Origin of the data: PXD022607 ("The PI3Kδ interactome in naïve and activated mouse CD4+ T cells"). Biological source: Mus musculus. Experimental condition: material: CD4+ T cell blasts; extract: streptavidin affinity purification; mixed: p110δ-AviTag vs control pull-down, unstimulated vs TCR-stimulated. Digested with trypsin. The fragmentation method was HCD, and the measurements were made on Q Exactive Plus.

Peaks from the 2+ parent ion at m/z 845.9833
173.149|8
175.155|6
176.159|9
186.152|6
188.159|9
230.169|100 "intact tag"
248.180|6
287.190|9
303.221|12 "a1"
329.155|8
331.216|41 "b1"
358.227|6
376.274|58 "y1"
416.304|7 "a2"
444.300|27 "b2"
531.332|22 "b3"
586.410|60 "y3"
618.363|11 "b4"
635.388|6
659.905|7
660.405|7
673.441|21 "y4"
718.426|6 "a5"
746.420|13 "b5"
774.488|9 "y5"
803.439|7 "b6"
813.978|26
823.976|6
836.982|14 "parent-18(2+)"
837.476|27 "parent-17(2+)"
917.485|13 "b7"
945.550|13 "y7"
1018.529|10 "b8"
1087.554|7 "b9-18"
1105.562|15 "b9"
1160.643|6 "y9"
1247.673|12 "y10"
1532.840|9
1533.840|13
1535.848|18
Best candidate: [+229.1629]-TLSSQGNTSPLK[+229.1629] - almost certain
Formula: C67[13C]8H129N17[15N]2O24 | Precursor error: -8.7 ppm | Bond coverage: 10 of 11 | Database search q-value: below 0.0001 | Protein's organism: Mus musculus | Order taken from the database: P10-L11